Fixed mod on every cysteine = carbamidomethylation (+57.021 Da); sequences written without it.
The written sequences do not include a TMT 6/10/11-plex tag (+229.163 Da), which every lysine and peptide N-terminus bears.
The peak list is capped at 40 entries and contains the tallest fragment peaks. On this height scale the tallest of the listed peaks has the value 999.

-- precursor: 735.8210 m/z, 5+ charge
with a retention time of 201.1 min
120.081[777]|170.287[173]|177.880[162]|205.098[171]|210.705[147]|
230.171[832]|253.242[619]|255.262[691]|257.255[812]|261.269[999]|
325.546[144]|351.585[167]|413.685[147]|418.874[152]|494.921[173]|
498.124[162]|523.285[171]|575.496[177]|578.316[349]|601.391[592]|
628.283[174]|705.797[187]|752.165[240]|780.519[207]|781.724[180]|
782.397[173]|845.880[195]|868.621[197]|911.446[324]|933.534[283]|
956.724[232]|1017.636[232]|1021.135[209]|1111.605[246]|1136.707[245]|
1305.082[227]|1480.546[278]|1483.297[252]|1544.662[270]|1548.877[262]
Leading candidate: YANFGEAVDKPDGLAVFGFFIKPGAK
Reliability: 0.60
Observed mass: 3674.069 Da
Fragment matches:
- 120.081: Imm-F
- 230.171: intact tag
- 578.316: b3
- 601.391: y4
- 782.397: b5
- 911.446: b6

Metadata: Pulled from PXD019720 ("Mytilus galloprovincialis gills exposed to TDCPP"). Sample from Mytilus galloprovincialis. Experimental condition: run type: fraction series; material: gills; mixed conditions: control, solvent control (acetone) and TDCPP 10 µg/L at 7 and 28 days; extract: high pH reversed-phase peptide fraction; fraction: fraction 8. Digestion protease: trypsin. Source instrument: LTQ Orbitrap Elite.